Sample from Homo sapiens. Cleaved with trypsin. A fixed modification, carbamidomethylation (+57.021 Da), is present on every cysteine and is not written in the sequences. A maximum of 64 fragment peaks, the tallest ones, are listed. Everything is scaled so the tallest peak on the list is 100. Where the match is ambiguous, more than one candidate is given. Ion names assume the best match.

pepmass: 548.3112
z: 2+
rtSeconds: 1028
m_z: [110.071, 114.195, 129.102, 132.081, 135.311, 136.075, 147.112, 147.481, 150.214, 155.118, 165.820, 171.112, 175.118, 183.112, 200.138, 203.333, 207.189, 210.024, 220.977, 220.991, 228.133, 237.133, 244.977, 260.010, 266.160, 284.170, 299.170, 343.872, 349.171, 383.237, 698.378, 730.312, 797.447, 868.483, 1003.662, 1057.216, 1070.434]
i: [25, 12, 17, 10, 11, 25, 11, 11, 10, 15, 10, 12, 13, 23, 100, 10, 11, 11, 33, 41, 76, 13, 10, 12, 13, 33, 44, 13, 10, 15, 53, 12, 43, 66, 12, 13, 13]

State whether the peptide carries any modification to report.
Yes. Modification list: deamidation on Q6.

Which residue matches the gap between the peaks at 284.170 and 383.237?
Observed difference: 99.067. Matching residue: valine (V). Residue mass: 99.068.

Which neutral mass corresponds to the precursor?
1094.608 Da. Working: subtract the proton mass 1.00728 from the m/z, then multiply by 2.

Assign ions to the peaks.
y1 +K = 147.112 | y2 +H = 284.170 | y3 +V = 383.237 | y6 +SQ[Deamidated]V = 698.378 | y7 +V = 797.447 | y8 +A = 868.483 | b2 +NL = 228.133 | b3 +A = 299.170 | y1-H2O = 129.102 | y2-H2O = 266.160 | a2 = 200.138 | int. AV = 171.112 | int. VH = 237.133 | immonium H = 110.071

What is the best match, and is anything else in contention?
NLAVSQ[Deamidated]VVHK, 95%

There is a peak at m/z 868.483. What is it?
m/z 868.483 is y8: the last 8 residues (AVSQVVHK), charge 1+.